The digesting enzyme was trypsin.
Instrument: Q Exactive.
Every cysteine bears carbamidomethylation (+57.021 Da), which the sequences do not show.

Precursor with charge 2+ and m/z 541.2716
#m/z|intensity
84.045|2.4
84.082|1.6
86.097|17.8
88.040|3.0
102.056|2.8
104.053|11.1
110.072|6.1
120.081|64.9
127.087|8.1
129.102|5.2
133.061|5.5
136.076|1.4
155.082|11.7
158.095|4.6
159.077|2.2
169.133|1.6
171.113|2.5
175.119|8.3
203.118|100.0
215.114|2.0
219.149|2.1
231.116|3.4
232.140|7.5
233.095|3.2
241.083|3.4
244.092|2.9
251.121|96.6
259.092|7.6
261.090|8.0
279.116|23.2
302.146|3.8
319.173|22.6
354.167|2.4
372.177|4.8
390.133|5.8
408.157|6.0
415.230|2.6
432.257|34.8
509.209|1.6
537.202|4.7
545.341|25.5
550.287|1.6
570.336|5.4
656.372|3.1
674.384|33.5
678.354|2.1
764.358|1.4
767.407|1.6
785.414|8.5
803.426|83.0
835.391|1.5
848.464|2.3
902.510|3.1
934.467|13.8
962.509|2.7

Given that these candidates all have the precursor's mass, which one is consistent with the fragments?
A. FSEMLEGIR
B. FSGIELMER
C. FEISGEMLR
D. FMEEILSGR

Best fit: D
A count of matched b and y ions gives 2 for A, 2 for B, 2 for C and 11 for D.

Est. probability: 99%
Fragment annotation: {"immonium E-H2O": 84.045, "immonium L/I": 86.097, "immonium E": 102.056, "immonium M": 104.053, "immonium F": 120.081, "y1-NH3": 158.095, "y1": 175.119, "y2-NH3": 215.114, "y2": 232.140, "internal ME-CO": 233.095, "internal EE-H2O": 241.083, "a2": 251.121, "internal EE": 259.092, "internal ME": 261.090, "b2": 279.116, "y3-NH3": 302.146, "y3": 319.173, "internal EEI-H2O": 354.167, "internal EEI": 372.177, "internal MEE": 390.133, "b3": 408.157, "y4-NH3": 415.230, "y4": 432.257, "a4": 509.209, "b4": 537.202, "y5": 545.341, "y6-H2O": 656.372, "y6": 674.384, "y7-H2O": 785.414, "y7": 803.426, "y8": 934.467}